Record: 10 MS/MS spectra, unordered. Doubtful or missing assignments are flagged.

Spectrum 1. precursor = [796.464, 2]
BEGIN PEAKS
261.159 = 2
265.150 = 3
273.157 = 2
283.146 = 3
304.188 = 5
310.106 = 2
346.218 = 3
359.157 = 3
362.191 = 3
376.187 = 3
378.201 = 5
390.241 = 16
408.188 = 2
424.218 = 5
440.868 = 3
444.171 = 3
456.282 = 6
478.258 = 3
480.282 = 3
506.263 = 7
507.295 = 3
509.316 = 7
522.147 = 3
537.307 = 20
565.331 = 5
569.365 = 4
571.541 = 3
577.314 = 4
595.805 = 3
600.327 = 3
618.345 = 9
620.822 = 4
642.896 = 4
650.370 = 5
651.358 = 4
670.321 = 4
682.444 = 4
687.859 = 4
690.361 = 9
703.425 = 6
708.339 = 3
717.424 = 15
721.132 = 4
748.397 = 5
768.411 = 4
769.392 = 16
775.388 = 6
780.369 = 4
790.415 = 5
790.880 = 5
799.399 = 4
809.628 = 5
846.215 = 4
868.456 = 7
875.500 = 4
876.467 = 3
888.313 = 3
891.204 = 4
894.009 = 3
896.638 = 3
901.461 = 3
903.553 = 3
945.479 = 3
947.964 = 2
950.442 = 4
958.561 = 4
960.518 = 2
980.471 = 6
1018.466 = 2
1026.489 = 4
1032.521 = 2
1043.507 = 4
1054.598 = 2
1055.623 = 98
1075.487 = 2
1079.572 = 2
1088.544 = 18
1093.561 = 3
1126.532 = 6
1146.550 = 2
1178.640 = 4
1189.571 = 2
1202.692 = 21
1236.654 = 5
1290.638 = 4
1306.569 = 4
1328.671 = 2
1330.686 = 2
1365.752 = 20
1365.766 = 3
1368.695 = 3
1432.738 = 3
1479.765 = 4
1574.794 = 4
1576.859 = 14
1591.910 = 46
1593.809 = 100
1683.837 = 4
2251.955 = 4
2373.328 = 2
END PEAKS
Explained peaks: 717.424 y6, 958.561 y8, 1055.623 y9, 1202.692 y10, 1365.752 y11, 390.241 b3, 537.307 b4, 875.500 b7
Shortlist:
* ILYFPQIVSK(+86.04)AAR (confidence 0.85)
Modifications: hydroxyisobutyrylation on K10
Calculated monoisotopic mass: 1590.9134 Da
Bonds covered: 5 of 12
Source protein: Isochorismatase domain-containing protein 2B (Isoc2b, Q9DCC7)
Location: 31-43
Measured neutral mass: 1590.913 Da
Stretches of unproven order: Q6-I7, V8-R13

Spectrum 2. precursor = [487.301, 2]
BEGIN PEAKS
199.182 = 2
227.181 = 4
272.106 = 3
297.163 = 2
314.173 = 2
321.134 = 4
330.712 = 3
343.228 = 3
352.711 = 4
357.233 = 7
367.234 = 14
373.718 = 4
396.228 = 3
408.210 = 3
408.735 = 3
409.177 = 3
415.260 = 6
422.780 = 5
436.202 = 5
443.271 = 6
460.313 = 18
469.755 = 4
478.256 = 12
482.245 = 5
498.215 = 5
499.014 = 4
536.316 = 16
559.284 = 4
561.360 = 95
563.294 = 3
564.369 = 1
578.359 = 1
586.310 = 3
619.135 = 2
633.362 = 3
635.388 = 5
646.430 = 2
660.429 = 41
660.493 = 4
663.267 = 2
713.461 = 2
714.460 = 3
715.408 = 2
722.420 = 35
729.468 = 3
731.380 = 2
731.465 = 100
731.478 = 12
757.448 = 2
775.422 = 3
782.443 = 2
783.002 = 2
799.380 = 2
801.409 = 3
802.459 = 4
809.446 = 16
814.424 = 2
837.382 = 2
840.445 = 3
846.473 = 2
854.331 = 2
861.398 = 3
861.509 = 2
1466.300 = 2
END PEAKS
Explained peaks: 460.313 y3, 561.360 y4, 660.429 y5, 731.465 y6, 422.780 y7++, 314.173 b3, 713.461 y6-H2O, 357.233 y6-H2O++
Shortlist:
* EIAVTVK(+86.04)K (confidence 0.70)
* EIAVTVKK(+86.04) (confidence 0.20)
The site of the modification is ambiguous.
Source protein: T-complex protein 1 subunit eta (Cct7, P80313)
Location: 138-145
Measured neutral mass: 972.587 Da

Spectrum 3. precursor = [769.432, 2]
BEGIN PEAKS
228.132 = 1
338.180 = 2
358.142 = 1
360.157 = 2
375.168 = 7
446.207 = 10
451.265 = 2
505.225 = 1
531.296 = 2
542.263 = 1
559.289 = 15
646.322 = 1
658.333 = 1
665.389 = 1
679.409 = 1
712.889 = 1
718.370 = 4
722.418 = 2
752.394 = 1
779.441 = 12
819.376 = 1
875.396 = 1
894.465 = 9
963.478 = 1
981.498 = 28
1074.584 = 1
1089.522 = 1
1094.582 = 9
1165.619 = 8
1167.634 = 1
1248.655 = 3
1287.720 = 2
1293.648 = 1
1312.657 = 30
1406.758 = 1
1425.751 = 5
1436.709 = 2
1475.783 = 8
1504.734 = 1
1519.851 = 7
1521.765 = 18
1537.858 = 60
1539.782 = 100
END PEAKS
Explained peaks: 1287.720 y10, 712.889 y11++, 1406.758 y11-H2O, 1537.858 precursor
Shortlist:
* LHTIKQIIDQDK(+86.04) (confidence 0.30)
* KTLMREGITGLYR (confidence 0.25)
* LHTIK(+86.04)QIIDQDK (confidence 0.10)
Measured neutral mass: 1536.849 Da

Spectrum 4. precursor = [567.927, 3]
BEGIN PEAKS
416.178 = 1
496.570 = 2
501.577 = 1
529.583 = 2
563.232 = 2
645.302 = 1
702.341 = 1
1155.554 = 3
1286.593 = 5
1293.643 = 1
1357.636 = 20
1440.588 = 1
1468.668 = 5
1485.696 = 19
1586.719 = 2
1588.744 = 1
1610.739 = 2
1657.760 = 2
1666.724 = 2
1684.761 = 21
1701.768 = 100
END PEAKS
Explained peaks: 1155.554 y8, 1286.593 y9, 1357.636 y10, 1485.696 y11, 1586.719 y12, 529.583 y12+++, 416.178 b4, 1293.643 y10-CH4SO, 1468.668 y11-NH3, 1440.588 b11-H2O, 1701.768 precursor
Shortlist:
* DTQAMK(+86.04)EM(+15.99)HFHPK (confidence 0.30)
Measured neutral mass: 1700.759 Da

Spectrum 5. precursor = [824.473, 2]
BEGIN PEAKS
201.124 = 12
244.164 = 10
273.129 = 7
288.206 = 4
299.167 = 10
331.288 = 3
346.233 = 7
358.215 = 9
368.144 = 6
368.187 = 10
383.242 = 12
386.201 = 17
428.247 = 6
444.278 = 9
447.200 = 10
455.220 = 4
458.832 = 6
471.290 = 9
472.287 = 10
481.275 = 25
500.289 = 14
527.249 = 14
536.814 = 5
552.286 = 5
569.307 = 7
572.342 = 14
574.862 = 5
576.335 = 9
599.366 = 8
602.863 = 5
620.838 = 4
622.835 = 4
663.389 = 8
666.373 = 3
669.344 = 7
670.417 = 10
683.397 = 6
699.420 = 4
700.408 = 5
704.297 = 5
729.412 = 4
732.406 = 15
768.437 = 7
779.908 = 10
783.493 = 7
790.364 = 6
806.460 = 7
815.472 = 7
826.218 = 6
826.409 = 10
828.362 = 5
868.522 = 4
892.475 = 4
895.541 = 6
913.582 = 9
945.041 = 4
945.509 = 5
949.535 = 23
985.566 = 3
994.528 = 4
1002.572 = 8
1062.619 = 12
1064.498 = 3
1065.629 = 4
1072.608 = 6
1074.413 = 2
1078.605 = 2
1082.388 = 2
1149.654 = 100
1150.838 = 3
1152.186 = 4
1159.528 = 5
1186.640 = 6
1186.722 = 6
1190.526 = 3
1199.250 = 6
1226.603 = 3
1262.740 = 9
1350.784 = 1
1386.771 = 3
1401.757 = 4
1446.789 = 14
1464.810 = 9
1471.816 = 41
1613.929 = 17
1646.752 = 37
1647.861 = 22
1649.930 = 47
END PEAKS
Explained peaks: 244.164 y2, 444.278 y4, 572.342 y5, 949.535 y7, 1062.619 y8, 1149.654 y9, 1262.740 y10, 732.406 y12++, 299.167 b3, 386.201 b4, 666.373 y11-H2O++, 1446.789 y12-NH3, 368.187 b4-H2O, 481.275 b5-H2O, 895.541 b8-H2O, 1186.640 b10-H2O, 1386.771 b12-H2O, 815.472 precursor-H2O++
Shortlist:
* LANSISLK(+86.04)YQLSPK (confidence 0.90)
Modifications: hydroxyisobutyrylation on K8
Calculated monoisotopic mass: 1646.9243 Da
Bonds covered: 9 of 13
Source protein: Sterile alpha motif domain-containing protein 9-like (Samd9l, Q69Z37)
Location: 842-855
Measured neutral mass: 1646.931 Da
Stretches of unproven order: L1-A2, K8-Y9, L11-S12, P13-K14

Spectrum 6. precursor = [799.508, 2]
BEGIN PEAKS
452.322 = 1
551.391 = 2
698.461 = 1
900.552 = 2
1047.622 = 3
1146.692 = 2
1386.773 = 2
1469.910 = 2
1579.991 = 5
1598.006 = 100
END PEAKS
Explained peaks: 900.552 y7, 1047.622 y8, 1146.692 y9, 1469.910 y12, 452.322 b4, 551.391 b5, 698.461 b6, 1598.006 precursor
Shortlist:
* KPLIVFTPK(+86.04)SLLR (confidence 0.35)
Measured neutral mass: 1597.001 Da

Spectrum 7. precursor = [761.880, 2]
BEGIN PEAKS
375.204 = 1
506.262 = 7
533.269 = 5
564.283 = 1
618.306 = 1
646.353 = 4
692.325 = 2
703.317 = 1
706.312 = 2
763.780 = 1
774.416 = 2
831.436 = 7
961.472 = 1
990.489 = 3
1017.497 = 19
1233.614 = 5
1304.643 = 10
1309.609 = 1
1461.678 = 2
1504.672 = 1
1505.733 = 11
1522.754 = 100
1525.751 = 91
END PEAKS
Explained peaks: 375.204 y3, 533.269 y5, 646.353 y6, 774.416 y7, 831.436 y8, 1017.497 y10, 1304.643 y12, 506.262 b4, 692.325 b6, 990.489 b9, 1522.754 precursor
Shortlist:
* FASK(+72.02)GEGQLSAAER (confidence 0.90)
Modifications: lactylation on K4
Calculated monoisotopic mass: 1521.7423 Da
Bonds covered: 7 of 13
Source protein: Elongation factor 2 (Eef2, O89069)
Location: 228-241
Measured neutral mass: 1521.745 Da
Stretches of unproven order: F1-A2, S3-K4, G5-E6, S10-A11, A12-R14

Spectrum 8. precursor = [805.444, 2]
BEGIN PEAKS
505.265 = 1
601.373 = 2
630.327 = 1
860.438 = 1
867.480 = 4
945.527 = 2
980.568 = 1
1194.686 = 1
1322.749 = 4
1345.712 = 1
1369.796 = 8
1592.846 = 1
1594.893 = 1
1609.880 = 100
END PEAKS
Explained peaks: 601.373 y5, 867.480 y7, 980.568 y8, 1194.686 y9, 1322.749 y10, 630.327 b4, 505.265 b7++, 1609.880 precursor
Shortlist:
* TWQK(+86.04)IHEPIMLK (confidence 0.40)
Measured neutral mass: 1608.873 Da

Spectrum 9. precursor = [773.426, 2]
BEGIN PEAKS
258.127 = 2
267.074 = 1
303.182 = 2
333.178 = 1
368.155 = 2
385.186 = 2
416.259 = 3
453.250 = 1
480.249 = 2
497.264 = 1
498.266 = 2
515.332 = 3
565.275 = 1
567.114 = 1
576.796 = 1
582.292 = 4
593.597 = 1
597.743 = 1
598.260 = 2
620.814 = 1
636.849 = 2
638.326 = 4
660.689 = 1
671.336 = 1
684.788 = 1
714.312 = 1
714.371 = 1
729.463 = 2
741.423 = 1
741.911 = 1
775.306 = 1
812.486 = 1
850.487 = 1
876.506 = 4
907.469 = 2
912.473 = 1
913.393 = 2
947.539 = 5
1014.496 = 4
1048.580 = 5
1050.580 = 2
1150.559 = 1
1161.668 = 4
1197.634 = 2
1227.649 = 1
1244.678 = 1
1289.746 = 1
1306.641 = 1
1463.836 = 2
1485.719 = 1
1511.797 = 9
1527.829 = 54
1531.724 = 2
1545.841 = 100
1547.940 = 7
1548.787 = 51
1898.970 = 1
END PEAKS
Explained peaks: 303.182 y2, 416.259 y3, 515.332 y4, 729.463 y5, 876.506 y6, 947.539 y7, 1048.580 y8, 1161.668 y9, 1289.746 y10, 385.186 b3, 498.266 b4, 636.849 y10-NH3++, 368.155 b3-NH3, 480.249 b4-H2O, 582.292 b5-NH3, 1014.496 b8-NH3, 1545.841 precursor
Shortlist:
* QQQLTAM(+15.99)K(+86.04)VIQR (confidence 0.20)
* QQQLTAM(+15.99)K(+86.04)VLQR (confidence 0.20)
The sequence fits with Ile and with Leu.
Measured neutral mass: 1544.837 Da

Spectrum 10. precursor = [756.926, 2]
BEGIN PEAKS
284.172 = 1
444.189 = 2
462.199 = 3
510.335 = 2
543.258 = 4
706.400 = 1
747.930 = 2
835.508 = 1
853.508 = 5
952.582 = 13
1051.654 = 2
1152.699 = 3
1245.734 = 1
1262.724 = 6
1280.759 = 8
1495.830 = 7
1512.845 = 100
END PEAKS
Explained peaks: 284.172 y2, 510.335 y4, 853.508 y6, 952.582 y7, 1051.654 y8, 1152.699 y9, 1280.759 y10, 706.400 y11++, 462.199 b4, 835.508 y6-H2O, 1262.724 y10-H2O, 444.189 b4-H2O, 543.258 b5-H2O, 747.930 precursor-H2O++, 1512.845 precursor
Shortlist:
* TMQTVVEK(+86.04)LLHK (confidence 0.90)
Modifications: hydroxyisobutyrylation on K8
Calculated monoisotopic mass: 1511.8381 Da
Bonds covered: 8 of 11
Measured neutral mass: 1511.837 Da
Stretches of unproven order: E7-K8, H11-K12

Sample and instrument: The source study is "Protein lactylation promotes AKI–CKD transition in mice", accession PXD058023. Species sampled: Mus musculus. Proteolysis: trypsin. Analysis was carried out on timsTOF Pro. Fragment m/z values are singly charged equivalents where a charge could be assigned, and as recorded otherwise.